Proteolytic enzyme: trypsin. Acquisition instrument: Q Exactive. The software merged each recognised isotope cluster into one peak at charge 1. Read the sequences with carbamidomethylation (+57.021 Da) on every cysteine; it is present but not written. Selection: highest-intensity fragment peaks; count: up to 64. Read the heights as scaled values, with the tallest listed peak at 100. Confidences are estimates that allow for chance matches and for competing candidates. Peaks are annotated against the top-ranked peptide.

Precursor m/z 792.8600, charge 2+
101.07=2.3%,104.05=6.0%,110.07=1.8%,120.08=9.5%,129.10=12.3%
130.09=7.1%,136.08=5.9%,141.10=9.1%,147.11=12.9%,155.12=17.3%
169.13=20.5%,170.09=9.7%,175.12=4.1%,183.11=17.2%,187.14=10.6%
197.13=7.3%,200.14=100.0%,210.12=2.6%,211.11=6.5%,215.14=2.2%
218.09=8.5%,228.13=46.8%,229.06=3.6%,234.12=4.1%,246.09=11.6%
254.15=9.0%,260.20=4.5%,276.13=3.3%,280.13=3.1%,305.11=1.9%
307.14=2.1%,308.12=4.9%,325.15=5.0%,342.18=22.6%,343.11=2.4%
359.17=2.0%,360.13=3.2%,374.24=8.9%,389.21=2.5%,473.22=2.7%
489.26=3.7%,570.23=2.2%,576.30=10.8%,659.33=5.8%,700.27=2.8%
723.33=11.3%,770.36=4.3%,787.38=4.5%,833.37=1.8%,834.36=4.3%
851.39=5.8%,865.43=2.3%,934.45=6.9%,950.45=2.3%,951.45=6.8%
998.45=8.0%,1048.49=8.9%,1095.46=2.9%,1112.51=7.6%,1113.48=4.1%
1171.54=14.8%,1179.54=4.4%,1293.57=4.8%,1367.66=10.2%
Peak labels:
* 101.07 = Q immonium
* 104.05 = M immonium
* 120.08 = F immonium
* 129.10 = y1-18
* 130.09 = y1-17
* 147.11 = y1
* 200.14 = a2
* 210.12 = b2-18
* 211.11 = b2-17
* 218.09 = internal NM-28
* 228.13 = b2
* 246.09 = internal NM
* 260.20 = y2
* 276.13 = internal FQ
* 325.15 = b3-17
* 342.18 = b3
* 359.17 = internal INM
* 360.13 = internal NMN
* 374.24 = y3
* 473.22 = b4
* 489.26 = y4
* 570.23 = b5-17
* 576.30 = y5
* 659.33 = y6-64
* 723.33 = y6
* 833.37 = y7-18
* 834.36 = y7-17
* 851.39 = y7
* 998.45 = y8
* 1095.46 = y9-17
* 1112.51 = y9
* 1179.54 = y10-64
Candidate: NINMNFQM[Oxidation]SDNLK
Conf.: secure, 99%
Elemental formula: C65H105N19O23S2
Precursor mass error: -1.1 ppm
Bonds covered: 11 of 12
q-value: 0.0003